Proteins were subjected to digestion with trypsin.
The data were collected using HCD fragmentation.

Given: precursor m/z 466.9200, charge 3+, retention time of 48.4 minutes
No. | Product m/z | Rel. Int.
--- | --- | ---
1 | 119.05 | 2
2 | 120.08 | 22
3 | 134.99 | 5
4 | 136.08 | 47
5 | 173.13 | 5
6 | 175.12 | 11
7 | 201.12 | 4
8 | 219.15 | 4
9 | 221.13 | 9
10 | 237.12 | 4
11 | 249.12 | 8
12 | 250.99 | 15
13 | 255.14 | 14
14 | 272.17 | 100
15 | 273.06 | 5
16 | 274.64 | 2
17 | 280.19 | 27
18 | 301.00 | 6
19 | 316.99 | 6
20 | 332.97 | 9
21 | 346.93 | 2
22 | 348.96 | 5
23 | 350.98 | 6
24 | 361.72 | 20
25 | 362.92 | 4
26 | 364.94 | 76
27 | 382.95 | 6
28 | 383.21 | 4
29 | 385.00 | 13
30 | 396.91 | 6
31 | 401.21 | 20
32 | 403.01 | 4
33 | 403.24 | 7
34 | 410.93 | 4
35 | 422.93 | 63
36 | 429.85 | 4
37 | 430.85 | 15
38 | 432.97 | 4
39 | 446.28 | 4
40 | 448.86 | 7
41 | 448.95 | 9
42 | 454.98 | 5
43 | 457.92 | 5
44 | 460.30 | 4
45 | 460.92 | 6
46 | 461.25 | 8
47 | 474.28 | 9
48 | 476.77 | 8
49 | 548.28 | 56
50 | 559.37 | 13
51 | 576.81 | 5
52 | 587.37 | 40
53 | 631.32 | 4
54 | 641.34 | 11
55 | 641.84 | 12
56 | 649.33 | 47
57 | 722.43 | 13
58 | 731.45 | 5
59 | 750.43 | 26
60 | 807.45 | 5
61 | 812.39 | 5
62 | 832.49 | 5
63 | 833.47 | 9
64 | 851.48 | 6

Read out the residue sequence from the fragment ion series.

With m/z 466.9200 and charge 3+, the precursor has a neutral mass of 1397.738 Da.

From the C-terminus, the y series, with water plus one proton (19.018) as its origin:
y1 175.12: +156.10 = R
y2 272.17: +97.05 = P
y3 401.21: +129.04 = E
y4 548.28: +147.07 = F
y5 649.33: +101.05 = T
y6 812.39: +163.06 = Y
The whole peptide (MH+) lies 586.36 above the last y ion, matching a stretch of undetermined residues

For the b series, read from the N-terminus and start from a proton (1.007):
b 403.24: +402.23 = a stretch of undetermined residues
b 474.28: +71.04 = A
b 587.37: +113.09 = L/I
b 750.43: +163.06 = Y
b 851.48: +101.05 = T

These steps get as far as <gap 402.23>ALYTFEPR, leaving the gaps open. I and L are not distinguished.

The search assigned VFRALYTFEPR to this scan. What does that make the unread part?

402.23 Da is VFR, whose residues add up to 402.238.
Its calculated mass is 1397.746 Da, and the precursor gives 1397.738.

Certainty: 90%
Peak annotations: 120.08 Imm-F, 136.08 Imm-Y, 175.12 y1, 219.15 a2, 221.13 TF-CO internal, 249.12 TF internal, 255.14 y2-NH3, 272.17 y2, 274.64 y4 2+, 383.21 y3-H2O, 401.21 y3, 403.24 b3, 460.92 p-H2O 3+, 461.25 p-NH3 3+, 474.28 b4, 548.28 y4, 559.37 a5, 576.81 y9 2+, 587.37 b5, 631.32 y5-H2O, 641.34 y10-H2O 2+, 641.84 y10-H2O 2+ isotope, 649.33 y5, 722.43 a6, 750.43 b6, 812.39 y6, 833.47 b7-H2O, 851.48 b7